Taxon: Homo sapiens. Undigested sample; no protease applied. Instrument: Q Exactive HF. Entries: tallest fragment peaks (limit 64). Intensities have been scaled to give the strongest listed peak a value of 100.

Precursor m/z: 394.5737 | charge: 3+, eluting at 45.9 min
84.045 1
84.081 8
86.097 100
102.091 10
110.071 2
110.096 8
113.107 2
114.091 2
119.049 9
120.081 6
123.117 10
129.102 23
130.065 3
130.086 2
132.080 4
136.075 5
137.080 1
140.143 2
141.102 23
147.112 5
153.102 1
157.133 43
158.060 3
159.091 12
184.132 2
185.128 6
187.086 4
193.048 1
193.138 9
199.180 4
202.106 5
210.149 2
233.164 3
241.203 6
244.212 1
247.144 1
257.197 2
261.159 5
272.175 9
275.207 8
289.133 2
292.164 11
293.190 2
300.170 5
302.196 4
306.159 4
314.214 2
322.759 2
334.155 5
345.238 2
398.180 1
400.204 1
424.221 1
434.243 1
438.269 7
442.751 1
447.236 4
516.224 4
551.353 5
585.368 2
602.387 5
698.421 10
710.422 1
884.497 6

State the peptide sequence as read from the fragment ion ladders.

Since the precursor at m/z 394.5737 has charge 3+, its neutral mass is 1180.699 Da.

The y series is read from the C-terminus and starts from water plus a proton (19.018):
y1 147.112: +128.094 = K
y2 275.207: +128.095 = K
y3 438.269: +163.062 = Y
y4 551.353: +113.084 = L/I
y5 698.421: +147.068 = F
y6 884.497: +186.076 = W
The whole peptide (MH+) lies 297.21 above the last y ion, matching a stretch of undetermined residues

Combined: <297.21>WFLYKK. These steps give only the mass of each gap. Any L could be I.

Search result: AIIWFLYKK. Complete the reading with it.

297.21: AII, 297.205 by calculation
Its calculated mass is 1180.701 Da, and the precursor gives 1180.699.

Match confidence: 0.99
Peak annotations: 147.112 y1, 275.207 y2, 438.269 y3, 551.353 y4, 698.421 y5, 884.497 y6, 442.751 y6 2+, 185.128 b2, 129.102 y1-H2O, 130.086 y1-NH3, 257.197 y2-H2O, 434.243 y6-NH3 2+, 157.133 a2, 233.164 int FL-CO, 261.159 int FL, 272.175 int IW-CO, 292.164 int YK, 300.170 int IW, 306.159 int WF-CO, 334.155 int WF, 424.221 int FLY, 447.236 int IWF, 84.081 immonium K-NH3, 86.097 immonium L/I, 120.081 immonium F, 136.075 immonium Y, 159.091 immonium W, 137.080 immonium Y M+1